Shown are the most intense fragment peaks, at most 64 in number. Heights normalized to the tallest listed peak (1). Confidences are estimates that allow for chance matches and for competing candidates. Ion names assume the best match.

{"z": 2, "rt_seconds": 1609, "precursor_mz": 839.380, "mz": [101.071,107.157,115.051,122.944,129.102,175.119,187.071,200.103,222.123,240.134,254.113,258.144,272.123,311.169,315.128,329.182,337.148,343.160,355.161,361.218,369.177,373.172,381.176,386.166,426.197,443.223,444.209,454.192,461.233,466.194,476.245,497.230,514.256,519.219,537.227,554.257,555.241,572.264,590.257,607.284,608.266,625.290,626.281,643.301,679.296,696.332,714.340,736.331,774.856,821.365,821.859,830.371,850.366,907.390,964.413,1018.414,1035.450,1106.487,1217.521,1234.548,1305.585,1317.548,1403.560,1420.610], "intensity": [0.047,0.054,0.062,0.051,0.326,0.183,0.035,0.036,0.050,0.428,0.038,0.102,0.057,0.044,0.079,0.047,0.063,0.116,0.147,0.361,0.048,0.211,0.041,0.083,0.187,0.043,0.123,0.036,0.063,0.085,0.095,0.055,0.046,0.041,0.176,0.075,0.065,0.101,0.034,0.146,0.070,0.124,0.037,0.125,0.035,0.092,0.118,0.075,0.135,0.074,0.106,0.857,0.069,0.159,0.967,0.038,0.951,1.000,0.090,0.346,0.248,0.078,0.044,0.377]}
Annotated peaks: Q immonium at 101.071, int. GG at 115.051, y(1) at 175.119, int. DA at 187.071, int. AQ at 200.103, b(2)-18 at 240.134, b(2) at 258.144, int. DAQ at 315.128, b(3)-18 at 355.161, y(3) at 361.218, b(3) at 373.172, int. DAQA at 386.166, b(4)-18 at 426.197, int. KDAQ at 443.223, b(4) at 444.209, y(4) at 476.245, b(5)-18 at 554.257, b(5)-17 at 555.241, b(5) at 572.264, y(5)-17 at 590.257, y(5) at 607.284, b(6)-18 at 625.290, b(6)-17 at 626.281, b(6) at 643.301, b(7)-18 at 696.332, b(7) at 714.340, y(6) at 736.331, y(15)^2 at 774.856, precursor-18^2 at 830.371, y(7) at 850.366, y(8) at 907.390, y(9) at 964.413, y(10)-17 at 1018.414, y(10) at 1035.450, y(11) at 1106.487, y(12)-17 at 1217.521, y(12) at 1234.548, y(13) at 1305.585, b(13) at 1317.548, y(14) at 1420.610
Possible identities:
1. EKDAQAAGGNEMDSVR: 99%
Theoretical neutral mass: 1676.7424 Da | Precursor neutral mass: 1676.745 Da | Order not fixed by the main ion series: S14-V15

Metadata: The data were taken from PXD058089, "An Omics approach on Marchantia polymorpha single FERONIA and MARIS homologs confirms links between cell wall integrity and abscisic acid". Organism(s): Marchantia polymorpha. The sample: run type: fraction series; material: thallus with rhizoids; pooled conditions: Tak-1, Tak-2, Mpfer-1, Mpmri-1; extract: strong cation exchange fractionation; fraction: SCX fraction 6. The protein sample was treated with trypsin for digestion. Spectra were recorded on Q Exactive Plus using HCD fragmentation.